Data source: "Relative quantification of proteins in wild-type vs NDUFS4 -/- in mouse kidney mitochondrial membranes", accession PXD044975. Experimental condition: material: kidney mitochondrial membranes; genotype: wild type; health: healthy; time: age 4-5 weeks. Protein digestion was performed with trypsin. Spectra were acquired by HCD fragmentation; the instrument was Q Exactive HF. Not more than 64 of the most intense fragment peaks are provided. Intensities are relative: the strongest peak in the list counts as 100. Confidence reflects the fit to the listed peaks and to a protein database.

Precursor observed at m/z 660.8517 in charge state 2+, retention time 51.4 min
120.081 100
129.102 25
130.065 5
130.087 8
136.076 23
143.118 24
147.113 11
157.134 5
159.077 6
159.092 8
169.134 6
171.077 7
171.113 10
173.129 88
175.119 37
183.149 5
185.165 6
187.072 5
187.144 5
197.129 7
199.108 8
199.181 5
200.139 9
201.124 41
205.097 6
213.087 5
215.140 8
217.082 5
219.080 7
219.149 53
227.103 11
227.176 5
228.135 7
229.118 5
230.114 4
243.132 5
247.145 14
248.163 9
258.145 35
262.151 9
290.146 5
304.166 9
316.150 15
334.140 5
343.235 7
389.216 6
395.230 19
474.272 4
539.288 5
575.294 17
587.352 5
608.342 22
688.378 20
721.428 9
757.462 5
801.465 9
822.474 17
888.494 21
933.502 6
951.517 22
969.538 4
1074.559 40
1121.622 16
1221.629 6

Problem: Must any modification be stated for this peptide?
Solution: The answer is no.

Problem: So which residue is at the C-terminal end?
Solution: That is arginine (R).

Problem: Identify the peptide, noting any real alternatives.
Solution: VFGESIIWVDR (almost certain)

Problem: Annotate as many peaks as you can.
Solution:
ion	m/z
F immonium	120.081
a2	219.149
y9	1074.559
y1	175.119
y7	888.494
y5	688.378
y4	575.294
b2	247.145
b3	304.166
y6	801.465
W immonium	159.092
y10	1221.629
y3	389.216
internal FGE	334.140
y2	290.146

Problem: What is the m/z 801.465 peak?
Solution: m/z 801.465 represents y6, namely the last 6 residues (IIWVDR), charge 1+.